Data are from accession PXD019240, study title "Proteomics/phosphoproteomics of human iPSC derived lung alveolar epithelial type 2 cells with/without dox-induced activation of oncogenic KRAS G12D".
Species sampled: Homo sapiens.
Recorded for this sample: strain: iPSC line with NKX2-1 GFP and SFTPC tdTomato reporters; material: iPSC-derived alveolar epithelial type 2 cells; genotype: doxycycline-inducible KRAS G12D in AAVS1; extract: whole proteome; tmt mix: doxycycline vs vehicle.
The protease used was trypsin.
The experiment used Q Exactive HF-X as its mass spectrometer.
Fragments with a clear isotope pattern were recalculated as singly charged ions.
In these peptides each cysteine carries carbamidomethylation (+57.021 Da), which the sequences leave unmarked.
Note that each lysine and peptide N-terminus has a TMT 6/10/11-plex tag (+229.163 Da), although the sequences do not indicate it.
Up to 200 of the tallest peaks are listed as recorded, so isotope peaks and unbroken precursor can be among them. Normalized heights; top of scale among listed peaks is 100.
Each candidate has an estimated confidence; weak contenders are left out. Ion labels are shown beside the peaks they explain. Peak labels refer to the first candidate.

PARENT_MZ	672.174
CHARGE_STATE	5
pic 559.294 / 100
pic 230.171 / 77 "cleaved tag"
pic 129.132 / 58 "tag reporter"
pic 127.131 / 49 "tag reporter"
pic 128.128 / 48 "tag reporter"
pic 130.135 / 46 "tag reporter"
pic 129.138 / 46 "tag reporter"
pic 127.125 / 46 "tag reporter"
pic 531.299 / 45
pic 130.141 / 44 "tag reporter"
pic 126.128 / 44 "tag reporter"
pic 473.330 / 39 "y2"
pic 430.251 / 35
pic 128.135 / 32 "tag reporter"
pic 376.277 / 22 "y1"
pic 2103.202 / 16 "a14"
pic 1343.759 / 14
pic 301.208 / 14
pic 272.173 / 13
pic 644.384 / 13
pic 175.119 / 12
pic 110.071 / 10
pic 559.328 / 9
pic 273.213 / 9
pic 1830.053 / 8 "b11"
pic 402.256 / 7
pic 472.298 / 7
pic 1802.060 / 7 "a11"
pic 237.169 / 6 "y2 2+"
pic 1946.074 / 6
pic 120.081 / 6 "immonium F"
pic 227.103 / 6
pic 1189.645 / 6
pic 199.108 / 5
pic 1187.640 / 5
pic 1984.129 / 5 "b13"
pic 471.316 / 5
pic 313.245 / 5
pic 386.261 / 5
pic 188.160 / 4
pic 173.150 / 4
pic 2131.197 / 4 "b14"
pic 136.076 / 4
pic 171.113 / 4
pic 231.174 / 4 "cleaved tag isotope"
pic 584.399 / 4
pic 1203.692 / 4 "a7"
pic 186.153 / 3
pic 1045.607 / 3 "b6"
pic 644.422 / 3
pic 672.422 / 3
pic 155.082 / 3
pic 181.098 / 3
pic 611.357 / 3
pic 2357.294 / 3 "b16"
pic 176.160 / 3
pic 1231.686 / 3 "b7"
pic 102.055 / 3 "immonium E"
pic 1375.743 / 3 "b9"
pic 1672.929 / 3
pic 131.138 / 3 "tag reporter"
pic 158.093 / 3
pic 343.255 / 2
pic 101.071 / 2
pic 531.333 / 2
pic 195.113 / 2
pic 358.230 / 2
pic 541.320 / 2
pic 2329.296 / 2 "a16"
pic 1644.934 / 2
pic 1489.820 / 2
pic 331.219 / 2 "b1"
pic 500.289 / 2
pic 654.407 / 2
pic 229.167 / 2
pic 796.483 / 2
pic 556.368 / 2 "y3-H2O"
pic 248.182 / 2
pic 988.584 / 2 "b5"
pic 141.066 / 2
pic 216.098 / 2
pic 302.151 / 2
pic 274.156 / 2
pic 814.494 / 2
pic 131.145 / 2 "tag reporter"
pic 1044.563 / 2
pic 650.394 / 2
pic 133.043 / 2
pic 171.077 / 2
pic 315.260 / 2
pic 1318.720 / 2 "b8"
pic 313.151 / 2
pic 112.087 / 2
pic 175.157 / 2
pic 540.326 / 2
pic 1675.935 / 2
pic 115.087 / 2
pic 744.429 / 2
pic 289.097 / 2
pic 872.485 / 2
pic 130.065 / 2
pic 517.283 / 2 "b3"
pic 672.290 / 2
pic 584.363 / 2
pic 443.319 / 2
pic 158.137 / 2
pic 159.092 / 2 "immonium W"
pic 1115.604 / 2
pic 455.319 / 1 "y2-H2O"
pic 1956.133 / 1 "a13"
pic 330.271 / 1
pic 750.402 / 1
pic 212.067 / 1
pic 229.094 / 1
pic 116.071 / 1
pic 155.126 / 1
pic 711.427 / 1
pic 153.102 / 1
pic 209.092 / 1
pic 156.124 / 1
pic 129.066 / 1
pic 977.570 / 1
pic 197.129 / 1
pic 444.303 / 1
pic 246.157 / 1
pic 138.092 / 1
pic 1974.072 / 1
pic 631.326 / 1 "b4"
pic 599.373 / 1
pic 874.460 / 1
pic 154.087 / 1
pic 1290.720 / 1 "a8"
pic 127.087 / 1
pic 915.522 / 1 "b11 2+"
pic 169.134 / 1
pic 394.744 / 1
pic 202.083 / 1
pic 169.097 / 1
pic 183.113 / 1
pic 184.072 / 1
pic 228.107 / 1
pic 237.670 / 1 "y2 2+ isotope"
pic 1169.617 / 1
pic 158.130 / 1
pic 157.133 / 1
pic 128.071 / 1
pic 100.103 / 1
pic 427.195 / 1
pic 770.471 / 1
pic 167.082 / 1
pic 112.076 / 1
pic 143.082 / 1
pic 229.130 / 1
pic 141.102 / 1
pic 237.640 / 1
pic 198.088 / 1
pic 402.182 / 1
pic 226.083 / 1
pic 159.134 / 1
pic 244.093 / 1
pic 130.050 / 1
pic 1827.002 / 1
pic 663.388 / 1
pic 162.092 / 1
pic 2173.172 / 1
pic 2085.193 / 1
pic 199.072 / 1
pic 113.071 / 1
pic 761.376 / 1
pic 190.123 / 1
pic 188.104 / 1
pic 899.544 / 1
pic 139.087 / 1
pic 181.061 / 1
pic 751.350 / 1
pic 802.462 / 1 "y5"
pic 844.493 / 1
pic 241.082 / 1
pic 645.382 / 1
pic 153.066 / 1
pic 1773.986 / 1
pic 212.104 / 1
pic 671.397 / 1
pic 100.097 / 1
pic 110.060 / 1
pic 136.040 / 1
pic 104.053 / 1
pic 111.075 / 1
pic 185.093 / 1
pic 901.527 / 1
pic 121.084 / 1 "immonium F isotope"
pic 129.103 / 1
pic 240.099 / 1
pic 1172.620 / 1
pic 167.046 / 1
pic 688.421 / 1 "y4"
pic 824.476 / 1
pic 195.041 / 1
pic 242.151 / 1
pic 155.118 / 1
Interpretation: TGENKGWSGPKPGFPEPTNNTPK
Probability correct: 99%
Modifications: only the fixed ones
Share of listed intensity explained: 56%
Bond coverage: 16 of 22
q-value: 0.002
Protein: Double-stranded RNA-binding protein Staufen homolog 2 (STAU2, Q9NUL3)
Protein's organism: Homo sapiens
Measured neutral mass: 3355.834 Da
Residues the ladder does not order: G2-E3, P10-K11, P12-G13, P15-E16, P17-T18, N20-T21